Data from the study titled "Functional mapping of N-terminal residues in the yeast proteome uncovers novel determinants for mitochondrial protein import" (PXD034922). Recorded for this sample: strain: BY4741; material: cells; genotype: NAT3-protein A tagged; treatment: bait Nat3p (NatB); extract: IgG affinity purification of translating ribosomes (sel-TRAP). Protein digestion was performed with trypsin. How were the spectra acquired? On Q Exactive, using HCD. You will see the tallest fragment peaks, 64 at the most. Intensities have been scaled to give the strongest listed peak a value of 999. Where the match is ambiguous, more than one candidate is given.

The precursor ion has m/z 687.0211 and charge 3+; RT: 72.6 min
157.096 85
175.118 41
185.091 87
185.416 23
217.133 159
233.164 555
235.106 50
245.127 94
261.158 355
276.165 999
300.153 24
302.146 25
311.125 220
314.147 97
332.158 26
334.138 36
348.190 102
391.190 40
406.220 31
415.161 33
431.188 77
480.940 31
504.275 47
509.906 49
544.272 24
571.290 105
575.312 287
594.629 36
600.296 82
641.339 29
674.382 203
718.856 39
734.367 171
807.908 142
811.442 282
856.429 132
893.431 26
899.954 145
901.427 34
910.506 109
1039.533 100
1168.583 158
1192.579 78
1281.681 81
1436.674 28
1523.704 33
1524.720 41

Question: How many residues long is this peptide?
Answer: Its length is 18 residues.

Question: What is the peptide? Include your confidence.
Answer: {"LFSPFGELEEVHVALDTR": "very high, 99%"}

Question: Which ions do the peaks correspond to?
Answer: 175.118 y1, 276.165 y2, 391.190 y3, 504.275 y4, 575.312 y5, 674.382 y6, 811.442 y7, 406.220 y7 2+, 910.506 y8, 1039.533 y9, 1168.583 y10, 1281.681 y11, 641.339 y11 2+, 734.367 y13 2+, 807.908 y14 2+, 856.429 y15 2+, 571.290 y15 3+, 899.954 y16 2+, 600.296 y16 3+, 261.158 b2, 348.190 b3, 233.164 a2, 157.096 internal-SP-CO, 185.091 internal-SP, 217.133 internal-PF-CO, 235.106 internal-FS, 245.127 internal-PF, 300.153 internal-GEL, 302.146 internal-PFG, 314.147 internal-FSP-H2O, 332.158 internal-FSP, 334.138 internal-FGE, 431.188 internal-PFGE, 544.272 internal-PFGEL